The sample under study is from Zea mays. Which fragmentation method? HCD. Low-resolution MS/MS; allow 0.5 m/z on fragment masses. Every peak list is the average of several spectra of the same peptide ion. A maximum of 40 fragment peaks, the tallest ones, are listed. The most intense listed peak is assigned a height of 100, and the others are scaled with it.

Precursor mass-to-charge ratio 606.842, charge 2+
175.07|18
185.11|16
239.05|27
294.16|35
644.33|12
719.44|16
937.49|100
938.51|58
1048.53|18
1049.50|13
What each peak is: 937.49 is y8, 938.51 is y8 13C, 294.16 is y2, 1048.53 is b9-H2O or y9-NH3, 719.44 is y6
Proposed peptide: FQAFQLLAFK
Confidence: 90%
Lower-ranked matches: none close
Mods: none
Molecular formula: C61H89N13O13
Calculated monoisotopic mass: 1211.6703 Da
Intensity explained: 72%
Bonds covered: 3 of 9
Residues the ladder does not order: F1-Q2, A3-F4, Q5-A8, F9-K10